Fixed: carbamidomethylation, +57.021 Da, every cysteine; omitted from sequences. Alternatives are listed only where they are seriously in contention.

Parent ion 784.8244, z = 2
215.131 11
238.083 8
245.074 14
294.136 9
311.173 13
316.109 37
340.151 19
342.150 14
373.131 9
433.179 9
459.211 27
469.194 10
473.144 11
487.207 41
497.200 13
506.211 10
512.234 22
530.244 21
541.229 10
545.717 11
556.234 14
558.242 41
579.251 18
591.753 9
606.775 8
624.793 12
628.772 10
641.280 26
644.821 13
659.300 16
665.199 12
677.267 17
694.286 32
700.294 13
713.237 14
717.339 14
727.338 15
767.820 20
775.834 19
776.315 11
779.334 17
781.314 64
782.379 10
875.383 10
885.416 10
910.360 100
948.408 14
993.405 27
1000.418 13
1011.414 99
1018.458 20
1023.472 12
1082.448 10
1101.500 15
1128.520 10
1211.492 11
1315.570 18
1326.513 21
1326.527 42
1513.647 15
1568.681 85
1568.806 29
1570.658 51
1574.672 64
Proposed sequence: ELDEATESN[Deamidated]EAM[Oxidation]GR
Assignment confidence: confident
Molecular formula: C60H97N17O30S | Monoisotopic mass: 1567.6308 Da | Intensity explained: 46% | Cleavages seen: 8 of 13 | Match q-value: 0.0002 | Protein match: Myosin-11 (MYH11, P35749) | Protein positions: 1906-1919 | Observed mass: 1567.634 Da | Stretches of unproven order: E1-L2, E10-R14
Assignments: y5 (579.25) | y6 (694.29) | y7 (781.31) | y8 (910.36) | y9 (1011.41) | y9++ (506.21) | y10 (1082.45) | y11 (1211.49) | y12 (1326.51) | b4 (487.21) | b5 (558.24) | b6 (659.30) | b8 (875.38) | y4-NH3 (433.18) | y6-NH3 (677.27) | y9-H2O (993.41) | y9-H2O++ (497.20) | b3-H2O (340.15) | b4-H2O (469.19) | b6-H2O (641.28) | a4 (459.21) | prec-H2O++ (775.83) | prec-NH3++ (776.32)

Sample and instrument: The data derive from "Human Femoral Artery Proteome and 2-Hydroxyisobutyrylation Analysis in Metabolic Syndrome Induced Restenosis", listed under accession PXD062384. The sample comes from Homo sapiens. Peptides were produced with trypsin as the protease. Measured on timsTOF Pro. Peaks come from MaxQuant's processed lists, in which most multiply charged fragments are given as 1+.